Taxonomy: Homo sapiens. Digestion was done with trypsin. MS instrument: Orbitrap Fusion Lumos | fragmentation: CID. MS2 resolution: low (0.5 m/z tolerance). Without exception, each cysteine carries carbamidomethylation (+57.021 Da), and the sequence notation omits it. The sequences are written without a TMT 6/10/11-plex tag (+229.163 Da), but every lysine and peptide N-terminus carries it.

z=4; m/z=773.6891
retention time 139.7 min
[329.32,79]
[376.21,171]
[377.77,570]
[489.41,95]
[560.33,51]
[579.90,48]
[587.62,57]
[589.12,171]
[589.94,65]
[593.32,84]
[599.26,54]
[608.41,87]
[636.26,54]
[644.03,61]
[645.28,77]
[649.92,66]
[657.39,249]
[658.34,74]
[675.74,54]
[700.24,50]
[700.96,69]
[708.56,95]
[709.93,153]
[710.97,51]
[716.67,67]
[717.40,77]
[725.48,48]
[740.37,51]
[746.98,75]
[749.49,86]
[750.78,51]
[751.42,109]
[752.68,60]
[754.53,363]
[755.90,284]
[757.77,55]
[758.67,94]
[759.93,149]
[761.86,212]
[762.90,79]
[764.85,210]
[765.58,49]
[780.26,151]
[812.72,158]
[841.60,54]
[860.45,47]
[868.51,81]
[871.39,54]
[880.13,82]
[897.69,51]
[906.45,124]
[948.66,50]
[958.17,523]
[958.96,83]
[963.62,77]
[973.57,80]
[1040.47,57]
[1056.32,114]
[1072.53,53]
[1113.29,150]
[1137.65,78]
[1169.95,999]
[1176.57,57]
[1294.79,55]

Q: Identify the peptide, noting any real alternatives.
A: GSEIEDLVLLDEESRPVNLPPALK
Conf.: very strong, 99%
Lower-ranked matches: -

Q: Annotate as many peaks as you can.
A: y4++ 329.32 | y1 376.21 | y5++ 377.77 | y2 489.41 | y3 560.33 | y4 657.39 | y4 isotope 658.34 | y5 754.53 | b6 860.45 | b14++ 880.13 | y14++ 897.69 | b15++ 958.17 | y7-H2O 963.62 | b7 973.57 | b17++ 1056.32 | b8 1072.53 | b18++ 1113.29 | b19++ 1169.95

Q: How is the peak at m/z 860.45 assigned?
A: m/z 860.45 is assigned as b6, that is, the first 6 residues (GSEIED), charge 1+.

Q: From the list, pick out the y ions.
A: y1, y2, y3, y4, y5 and y14.

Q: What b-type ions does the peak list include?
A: b6, b7, b8, b14, b15, b17, b18 and b19.